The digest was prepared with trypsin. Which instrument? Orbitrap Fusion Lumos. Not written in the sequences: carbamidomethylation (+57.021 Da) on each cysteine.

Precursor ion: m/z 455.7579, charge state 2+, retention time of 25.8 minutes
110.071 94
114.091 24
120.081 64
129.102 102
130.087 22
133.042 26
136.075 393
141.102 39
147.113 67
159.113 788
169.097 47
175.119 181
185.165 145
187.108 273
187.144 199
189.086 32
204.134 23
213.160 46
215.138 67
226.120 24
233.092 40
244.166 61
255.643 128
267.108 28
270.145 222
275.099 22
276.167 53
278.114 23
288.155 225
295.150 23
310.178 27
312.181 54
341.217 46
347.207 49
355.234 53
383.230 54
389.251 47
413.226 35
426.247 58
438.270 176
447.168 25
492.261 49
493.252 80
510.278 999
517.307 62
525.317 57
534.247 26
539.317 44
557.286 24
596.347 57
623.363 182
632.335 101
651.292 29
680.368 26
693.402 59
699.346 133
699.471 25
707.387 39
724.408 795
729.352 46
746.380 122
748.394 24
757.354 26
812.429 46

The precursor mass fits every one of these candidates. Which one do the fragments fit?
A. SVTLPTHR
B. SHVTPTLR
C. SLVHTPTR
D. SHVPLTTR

Select A (SVTLPTHR). Count the b and y ions that match: 9 for A, 2 for B, 2 for C and 2 for D.

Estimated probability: 99%
Explained peaks: 510.278 -> y4; 724.408 -> y6; 159.113 -> a2; 187.108 -> b2; 288.155 -> b3; 270.145 -> b3-H2O; 187.144 -> int TL-CO; 623.363 -> y5; 175.119 -> y1; 255.643 -> y4++; 110.071 -> imm(H); 493.252 -> y4-NH3; 215.138 -> int TL; 312.181 -> y2; 383.230 -> b4-H2O; 169.097 -> b2-H2O; 707.387 -> y6-NH3; 413.226 -> y3; 295.150 -> y2-NH3